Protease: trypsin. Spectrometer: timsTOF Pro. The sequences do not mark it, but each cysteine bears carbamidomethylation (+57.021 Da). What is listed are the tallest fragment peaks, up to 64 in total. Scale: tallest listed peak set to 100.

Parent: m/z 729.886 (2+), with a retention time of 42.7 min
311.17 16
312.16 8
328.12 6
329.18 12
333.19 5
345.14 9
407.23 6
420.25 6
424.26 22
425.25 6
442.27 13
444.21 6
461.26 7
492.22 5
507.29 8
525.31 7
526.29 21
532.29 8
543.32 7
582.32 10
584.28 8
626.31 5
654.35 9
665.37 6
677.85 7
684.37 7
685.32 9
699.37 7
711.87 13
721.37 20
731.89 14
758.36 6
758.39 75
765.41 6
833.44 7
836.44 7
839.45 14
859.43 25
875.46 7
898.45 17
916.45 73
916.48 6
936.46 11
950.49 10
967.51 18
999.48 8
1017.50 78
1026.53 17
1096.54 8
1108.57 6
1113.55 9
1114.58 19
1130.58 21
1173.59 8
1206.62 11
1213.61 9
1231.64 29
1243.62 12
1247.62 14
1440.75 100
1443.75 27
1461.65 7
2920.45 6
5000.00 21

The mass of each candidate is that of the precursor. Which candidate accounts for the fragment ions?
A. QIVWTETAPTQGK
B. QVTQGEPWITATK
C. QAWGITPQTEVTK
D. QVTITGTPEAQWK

Pick D, QVTITGTPEAQWK.

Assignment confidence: 99%
Labelled peaks:
| m/z | ion |
|---|---|
| 311.17 | b3-H2O |
| 312.16 | b3-NH3 |
| 329.18 | b3 |
| 333.19 | y2 |
| 424.26 | b4-H2O |
| 425.25 | b4-NH3 |
| 442.27 | b4 |
| 461.26 | y3 |
| 525.31 | b5-H2O |
| 526.29 | b5-NH3 |
| 532.29 | y4 |
| 543.32 | b5 |
| 582.32 | b6-H2O |
| 684.37 | b7-NH3 |
| 721.37 | parent-NH3(2+) |
| 758.39 | y6 |
| 859.43 | y7 |
| 898.45 | y8-H2O |
| 916.45 | y8 |
| 999.48 | y9-H2O |
| 1017.50 | y9 |
| 1108.57 | b11-H2O |
| 1113.55 | y10-NH3 |
| 1130.58 | y10 |
| 1213.61 | y11-H2O |
| 1231.64 | y11 |